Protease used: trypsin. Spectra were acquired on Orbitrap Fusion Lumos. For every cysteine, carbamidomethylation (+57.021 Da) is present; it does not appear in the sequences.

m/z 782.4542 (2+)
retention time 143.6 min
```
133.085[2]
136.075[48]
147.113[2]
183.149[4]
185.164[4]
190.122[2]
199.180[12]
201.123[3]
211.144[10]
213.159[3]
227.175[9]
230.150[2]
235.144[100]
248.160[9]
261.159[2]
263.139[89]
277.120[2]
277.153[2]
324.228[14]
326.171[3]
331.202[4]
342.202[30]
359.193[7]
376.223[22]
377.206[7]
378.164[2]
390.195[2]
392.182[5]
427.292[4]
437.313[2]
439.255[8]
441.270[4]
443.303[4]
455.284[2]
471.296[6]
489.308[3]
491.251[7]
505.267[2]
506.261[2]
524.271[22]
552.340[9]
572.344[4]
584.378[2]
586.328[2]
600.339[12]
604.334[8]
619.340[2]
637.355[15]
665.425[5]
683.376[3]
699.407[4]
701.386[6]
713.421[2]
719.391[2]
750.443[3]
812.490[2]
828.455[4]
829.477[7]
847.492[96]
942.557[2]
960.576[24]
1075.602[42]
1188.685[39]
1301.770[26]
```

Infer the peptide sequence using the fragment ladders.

With m/z 782.4542 and charge 2+, the precursor has a neutral mass of 1562.894 Da.

y series, read from the C-terminus, starting from water plus a proton (19.018):
y1 147.113: +128.095 = K
y2 248.160: +101.047 = T
y3 377.206: +129.046 = E
y4 524.271: +147.065 = F
y5 637.355: +113.084 = L/I
y6 750.443: +113.088 = L/I
y7 847.492: +97.049 = P
y8 960.576: +113.084 = L/I
y9 1075.602: +115.026 = D
y10 1188.685: +113.083 = L/I
y11 1301.770: +113.085 = L/I
Step from the last y ion to MH+: 262.13 = a gap, perhaps V + Y

b-ion series, N-terminus onward, starting at 1.007 (a proton):
b2 263.139: +262.132 = a gap, perhaps V + Y
b3 376.223: +113.084 = L/I
b4 489.308: +113.085 = L/I
b5 604.334: +115.026 = D

These singly charged ions give only part of the sequence: [262.132]LLDLPLLFETK. I and L are not distinguished.

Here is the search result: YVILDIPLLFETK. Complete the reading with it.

262.132: YV, 262.132 by calculation
Peptide mass: 1562.896 Da (calculated).

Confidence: 99%
Fragment assignments:
Imm-Y: 136.08
y1: 147.11
internal-IP-CO: 183.15
internal-VI-CO: 185.16
internal-IL-CO: 199.18
internal-IP: 211.14
internal-VI: 213.16
internal-IL: 227.18
y2-H2O: 230.15
a2: 235.14
y2: 248.16
internal-LF: 261.16
b2: 263.14
internal-FE: 277.12
internal-IPL: 324.23
internal-DIP: 326.17
internal-ILD: 342.20
y3-H2O: 359.19
b3: 376.22
y3: 377.21
internal-FET: 378.16
internal-IPLL: 437.31
internal-LDIP: 439.26
internal-VILD: 441.27
internal-ILDI: 455.28
b4-H2O: 471.30
b4: 489.31
internal-LFET: 491.25
y4-H2O: 506.26
y4: 524.27
b5-H2O: 586.33
internal-PLLFE: 600.34
b5: 604.33
y5-H2O: 619.34
y5: 637.36
b6-H2O: 699.41
internal-PLLFET: 701.39
y6: 750.44
y7-H2O: 829.48
y7: 847.49
y8-H2O: 942.56
y8: 960.58
y9: 1075.60
y10: 1188.69
y11: 1301.77